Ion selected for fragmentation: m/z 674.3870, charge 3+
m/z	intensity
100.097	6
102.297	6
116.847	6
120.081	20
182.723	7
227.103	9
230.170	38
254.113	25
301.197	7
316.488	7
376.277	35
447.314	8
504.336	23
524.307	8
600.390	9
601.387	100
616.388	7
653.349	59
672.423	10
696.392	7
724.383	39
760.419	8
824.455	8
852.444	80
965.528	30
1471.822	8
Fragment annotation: y(1) 376.277, y(2) 447.314, y(3) 504.336, y(4) 601.387, y(4)^2+ 301.197, y(5) 672.423, b(2) 524.307, b(3) 653.349, b(4) 724.383, b(5) 852.444, b(6) 965.528, a(4) 696.392, a(5) 824.455, immonium F 120.081, cleaved tag 230.170
Peptide matches: {"(tmt)-FFEAQLPSSLAPGAK(tmt)": "99%"}
Theoretical neutral mass: 2020.1399 Da; Matched intensity: 83%; Cleavages seen: 10 of 14; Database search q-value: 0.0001; From protein: Dolichyl-diphosphooligosaccharide--protein glycosyltransferase subunit 1 (rpn1, Q8AYB9); Position in protein: 103-117; Taxon: Danio rerio; Measured neutral mass: 2020.139 Da; Residues the ladder does not order: F1-F2, P7-L10

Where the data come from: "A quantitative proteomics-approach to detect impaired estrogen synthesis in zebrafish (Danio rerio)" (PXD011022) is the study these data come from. Taxonomy: Danio rerio. Recorded for this sample: material: liver; time: 21 days exposure. For digestion, trypsin was used. The measurements were made on Q Exactive.